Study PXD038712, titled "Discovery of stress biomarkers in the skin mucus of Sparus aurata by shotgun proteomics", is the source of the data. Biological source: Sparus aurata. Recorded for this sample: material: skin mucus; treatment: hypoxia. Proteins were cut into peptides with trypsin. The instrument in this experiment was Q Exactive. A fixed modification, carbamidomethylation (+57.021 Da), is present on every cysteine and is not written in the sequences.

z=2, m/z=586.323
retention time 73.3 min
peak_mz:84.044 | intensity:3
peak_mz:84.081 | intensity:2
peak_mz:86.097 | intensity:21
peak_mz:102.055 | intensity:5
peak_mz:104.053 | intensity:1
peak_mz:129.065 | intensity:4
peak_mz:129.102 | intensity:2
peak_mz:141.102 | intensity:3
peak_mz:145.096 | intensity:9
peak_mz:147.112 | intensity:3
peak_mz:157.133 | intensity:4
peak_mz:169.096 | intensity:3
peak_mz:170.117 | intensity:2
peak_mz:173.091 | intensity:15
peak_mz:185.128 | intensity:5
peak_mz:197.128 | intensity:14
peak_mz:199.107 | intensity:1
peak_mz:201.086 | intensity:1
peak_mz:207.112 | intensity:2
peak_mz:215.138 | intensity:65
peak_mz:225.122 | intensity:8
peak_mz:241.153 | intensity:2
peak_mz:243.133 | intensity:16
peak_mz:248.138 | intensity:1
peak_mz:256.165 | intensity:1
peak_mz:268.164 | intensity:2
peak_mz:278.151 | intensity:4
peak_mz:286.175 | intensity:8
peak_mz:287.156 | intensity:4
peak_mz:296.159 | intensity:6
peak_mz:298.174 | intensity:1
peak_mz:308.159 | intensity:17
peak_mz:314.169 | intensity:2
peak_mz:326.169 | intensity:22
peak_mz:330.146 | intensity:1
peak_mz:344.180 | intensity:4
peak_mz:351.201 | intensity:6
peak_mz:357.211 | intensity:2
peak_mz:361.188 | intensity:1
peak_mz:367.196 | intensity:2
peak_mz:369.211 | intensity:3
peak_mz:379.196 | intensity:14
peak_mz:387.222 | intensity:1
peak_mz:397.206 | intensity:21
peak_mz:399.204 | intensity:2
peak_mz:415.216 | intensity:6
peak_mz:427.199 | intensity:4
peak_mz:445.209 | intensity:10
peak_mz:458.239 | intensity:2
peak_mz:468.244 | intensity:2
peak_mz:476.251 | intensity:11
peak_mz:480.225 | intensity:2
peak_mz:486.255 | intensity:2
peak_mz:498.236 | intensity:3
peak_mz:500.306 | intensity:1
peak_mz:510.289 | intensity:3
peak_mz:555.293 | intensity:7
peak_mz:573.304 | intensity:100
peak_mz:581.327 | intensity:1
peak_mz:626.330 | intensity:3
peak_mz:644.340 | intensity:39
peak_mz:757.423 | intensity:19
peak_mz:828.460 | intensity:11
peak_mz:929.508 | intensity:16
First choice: EITALAPPTMK (confident, 99%)
PTMs: none | Formula: C52H90N12O16S | Bonds covered: 9 of 10 | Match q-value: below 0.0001 | Order not fixed by the main ion series: E1-I2
Fragment annotation: 573.304 [y5] | 215.138 [a2] | 644.340 [y6] | 326.169 [b3-H2O] | 86.097 [immonium L/I] | 397.206 [b4-H2O] | 757.423 [y7] | 929.508 [y9] | 243.133 [b2] | 173.091 [internal TA] | 379.196 [y3] | 476.251 [y4] | 828.460 [y8] | 145.096 [internal TA-CO] | 286.175 [internal ITA] | 225.122 [b2-H2O] | 555.293 [y5-H2O] | 415.216 [b4] | 296.159 [internal PPT] | 102.055 [a1] | 185.128 [internal AL] | 344.180 [b3] | 427.199 [internal PPTM] | 157.133 [internal AL-CO] | 287.156 [y5(2+)] | 278.151 [y2] | 169.096 [internal AP] | 84.044 [immonium E-H2O] | 147.112 [y1] | 626.330 [y6-H2O] | 141.102 [internal AP-CO] | 510.289 [b5-H2O] | 268.164 [internal ITA-H2O] | 357.211 [internal TALA] | 129.102 [y1-H2O] | 367.196 [internal APPT] | 458.239 [y4-H2O] | 84.081 [immonium K-NH3] | 199.107 [internal PT] | 104.053 [immonium M] | 361.188 [y3-H2O] | 330.146 [internal PTM] | 581.327 [b6-H2O] | 387.222 [a4] | 256.165 [internal ALA]